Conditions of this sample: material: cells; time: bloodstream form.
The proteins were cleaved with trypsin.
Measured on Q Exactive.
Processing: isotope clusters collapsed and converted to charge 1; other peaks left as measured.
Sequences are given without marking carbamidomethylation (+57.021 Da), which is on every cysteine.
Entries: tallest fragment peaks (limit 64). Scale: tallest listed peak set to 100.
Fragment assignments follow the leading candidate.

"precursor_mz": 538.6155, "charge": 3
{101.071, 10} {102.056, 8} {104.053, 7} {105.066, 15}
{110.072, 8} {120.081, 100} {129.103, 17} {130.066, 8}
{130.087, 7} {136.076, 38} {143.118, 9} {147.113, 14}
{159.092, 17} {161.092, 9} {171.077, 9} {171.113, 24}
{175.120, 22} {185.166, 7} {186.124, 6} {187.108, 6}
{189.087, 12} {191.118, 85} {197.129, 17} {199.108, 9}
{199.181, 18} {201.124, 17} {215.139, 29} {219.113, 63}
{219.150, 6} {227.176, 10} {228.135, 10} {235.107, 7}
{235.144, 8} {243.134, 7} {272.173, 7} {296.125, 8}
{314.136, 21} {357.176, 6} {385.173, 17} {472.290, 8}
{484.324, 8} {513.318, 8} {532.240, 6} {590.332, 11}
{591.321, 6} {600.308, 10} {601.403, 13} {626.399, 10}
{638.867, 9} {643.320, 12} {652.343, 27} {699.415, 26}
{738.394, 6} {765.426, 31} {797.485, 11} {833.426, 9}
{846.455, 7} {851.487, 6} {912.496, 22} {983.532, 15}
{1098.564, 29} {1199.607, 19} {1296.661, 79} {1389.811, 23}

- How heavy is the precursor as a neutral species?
  Evaluating 3 × (m/z − 1.00728) gives 1612.825 Da.

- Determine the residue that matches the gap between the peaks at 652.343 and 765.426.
  Delta = 113.083; match: leucine or isoleucine (L/I) (residue mass 113.084).

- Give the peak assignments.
  120.081 immonium F
191.118 a2
1296.661 y11
219.113 b2
765.426 y6
1098.564 y9
652.343 y5
171.113 internal-PT-CO
912.496 y7
314.136 internal-PTD
1199.607 y10
129.103 y1-H2O
197.129 internal-VP
385.173 internal-PTDA
983.532 y8
147.113 y1
600.308 y10²⁺
199.108 internal-PT
296.125 internal-PTD-H2O
130.087 y1-NH3
235.107 internal-FS
532.240 internal-PTDAF

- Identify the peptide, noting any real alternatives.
  AFVPTDAFLDFSRK
Certainty: confident